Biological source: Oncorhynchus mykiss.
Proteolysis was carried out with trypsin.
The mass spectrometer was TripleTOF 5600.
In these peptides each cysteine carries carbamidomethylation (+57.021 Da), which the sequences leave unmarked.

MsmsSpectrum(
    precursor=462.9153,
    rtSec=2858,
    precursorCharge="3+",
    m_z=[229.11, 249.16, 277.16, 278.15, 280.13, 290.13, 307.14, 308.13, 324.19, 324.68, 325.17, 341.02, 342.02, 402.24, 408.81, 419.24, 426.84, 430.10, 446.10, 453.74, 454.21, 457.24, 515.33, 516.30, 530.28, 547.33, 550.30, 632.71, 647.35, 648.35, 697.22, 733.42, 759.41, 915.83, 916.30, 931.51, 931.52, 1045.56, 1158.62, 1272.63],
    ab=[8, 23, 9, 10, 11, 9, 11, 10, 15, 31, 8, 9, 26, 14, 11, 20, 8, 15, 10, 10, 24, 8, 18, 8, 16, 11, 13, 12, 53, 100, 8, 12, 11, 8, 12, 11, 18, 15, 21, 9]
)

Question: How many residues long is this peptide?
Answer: The peptide is 11 residues long.

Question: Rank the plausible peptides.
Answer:
1. NNLNPTWKPFR (99%)

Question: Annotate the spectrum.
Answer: y3+ = 419.24, parent-NH3+++ = 457.24, y4+ = 547.33, y5+ = 733.42, y7+ = 931.51, y8+ = 1045.56, y9+ = 1158.62

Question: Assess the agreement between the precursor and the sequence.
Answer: We calculate m/z 462.9141, so the error is +2.6 ppm.

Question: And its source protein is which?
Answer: Copine III (cpne3, A0A8C7SAQ8), residues 200 to 210.